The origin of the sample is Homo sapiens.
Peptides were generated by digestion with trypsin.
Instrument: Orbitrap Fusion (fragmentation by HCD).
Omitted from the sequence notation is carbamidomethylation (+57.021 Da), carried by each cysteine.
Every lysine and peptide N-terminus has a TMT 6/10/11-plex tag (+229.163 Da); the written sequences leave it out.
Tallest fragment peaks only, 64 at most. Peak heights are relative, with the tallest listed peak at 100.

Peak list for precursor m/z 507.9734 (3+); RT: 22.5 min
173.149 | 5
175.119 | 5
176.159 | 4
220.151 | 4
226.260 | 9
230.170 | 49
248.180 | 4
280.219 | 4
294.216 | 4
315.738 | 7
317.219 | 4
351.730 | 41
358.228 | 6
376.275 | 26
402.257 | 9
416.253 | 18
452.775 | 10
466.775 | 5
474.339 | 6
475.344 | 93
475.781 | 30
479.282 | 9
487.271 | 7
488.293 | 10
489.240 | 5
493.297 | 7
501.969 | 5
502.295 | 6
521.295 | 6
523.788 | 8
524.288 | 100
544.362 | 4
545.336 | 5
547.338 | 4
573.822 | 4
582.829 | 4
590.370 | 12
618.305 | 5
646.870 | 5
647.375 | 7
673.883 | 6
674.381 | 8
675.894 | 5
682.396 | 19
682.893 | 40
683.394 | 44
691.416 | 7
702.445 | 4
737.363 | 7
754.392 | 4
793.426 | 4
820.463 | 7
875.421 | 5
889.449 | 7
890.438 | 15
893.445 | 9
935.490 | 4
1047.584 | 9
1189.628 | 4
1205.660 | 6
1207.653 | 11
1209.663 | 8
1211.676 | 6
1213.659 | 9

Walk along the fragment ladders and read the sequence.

The uncharged mass of the precursor at m/z 507.9734 (3+) is 1520.898 Da.

Stepping through the y ions from the C-terminus, beginning from water plus a proton (19.018):
y1 376.275: +357.257 = K(+229.16)
y2 475.344: +99.069 = V
y3 590.370: +115.026 = possibly D
y4 691.416: +101.046 = T
y5 820.463: +129.047 = E
y6 935.490: +115.027 = D
Subtracting the last y ion from MH+: 586.42 = K(+229.16) with the terminal +229.16

So far the sequence reads KDET[115.026]VK, with masses in place of the unread parts.

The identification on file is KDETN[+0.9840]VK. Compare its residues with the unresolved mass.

115.026: N[+0.9840], 115.027 by calculation
Whole peptide: calculated 1520.902 Da, measured 1520.898.

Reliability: confident
Labelled peaks: 230.17 -> tag ion, 294.22 -> b(1) 2+, 351.73 -> b(2) 2+, 376.28 -> y(1), 416.25 -> b(3) 2+, 466.78 -> b(4) 2+, 475.34 -> y(2), 501.97 -> p-H2O 3+, 502.30 -> p-NH3 3+, 524.29 -> b(5) 2+, 573.82 -> b(6) 2+, 590.37 -> y(3), 674.38 -> y(4)-NH3, 691.42 -> y(4), 702.45 -> b(2), 820.46 -> y(5), 935.49 -> y(6)